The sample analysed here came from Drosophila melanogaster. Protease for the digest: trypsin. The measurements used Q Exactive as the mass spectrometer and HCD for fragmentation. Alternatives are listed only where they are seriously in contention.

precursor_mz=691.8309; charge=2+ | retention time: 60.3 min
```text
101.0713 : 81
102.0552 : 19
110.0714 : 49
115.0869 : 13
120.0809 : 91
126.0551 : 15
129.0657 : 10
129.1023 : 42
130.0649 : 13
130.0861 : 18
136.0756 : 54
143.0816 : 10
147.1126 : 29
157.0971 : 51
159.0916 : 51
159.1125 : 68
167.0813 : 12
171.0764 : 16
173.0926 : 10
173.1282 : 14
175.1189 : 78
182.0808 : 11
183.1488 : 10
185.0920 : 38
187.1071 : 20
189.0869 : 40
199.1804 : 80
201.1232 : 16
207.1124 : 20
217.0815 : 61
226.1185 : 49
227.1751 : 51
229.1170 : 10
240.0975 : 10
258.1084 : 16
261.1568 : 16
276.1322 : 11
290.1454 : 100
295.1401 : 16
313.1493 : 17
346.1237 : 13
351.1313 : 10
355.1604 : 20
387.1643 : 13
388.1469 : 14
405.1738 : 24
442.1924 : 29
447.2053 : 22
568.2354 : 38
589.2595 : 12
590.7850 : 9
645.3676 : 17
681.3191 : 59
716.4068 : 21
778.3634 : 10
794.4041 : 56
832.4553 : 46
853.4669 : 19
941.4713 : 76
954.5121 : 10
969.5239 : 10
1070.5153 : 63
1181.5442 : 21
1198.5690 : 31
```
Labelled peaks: 175.1189: y1 +R; 290.1454: y2 +D; 405.1738: y3 +D; 568.2354: y4 +Y; 681.3191: y5 +I; 794.4041: y6 +I; 941.4713: y7 +F; 1070.5153: y8 +E; 1198.5690: y9 +Q; 185.0920: b2 +SP; 313.1493: b3 +Q; 442.1924: b4 +E; 589.2595: b5 +F; 387.1643: y3-H2O; 388.1469: y3-NH3; 1181.5442: y9-NH3; 590.7850: y9-H2O 2+; 167.0813: b2-H2O; 295.1401: b3-H2O; 157.0971: a2; 199.1804: internal II-CO; 226.1185: internal PQ; 227.1751: internal II; 240.0975: internal QE-H2O; 258.1084: internal QE; 355.1604: internal PQE; 101.0713: imm Q; 102.0552: imm E; 120.0809: imm F; 136.0756: imm Y
Proposed peptides:
1. SPQEFIIYDDR (confidence 99%)
Chemical formula: C62H91N15O21 | Theoretical neutral mass: 1381.6514 Da | Precursor mass error: -3.0 ppm | Bond coverage: 9 of 10 | Protein match: Protein piwi (piwi, Q9VKM1) | Location: 510-520 | Neutral mass: 1381.647 Da | Residues the ladder does not order: S1-P2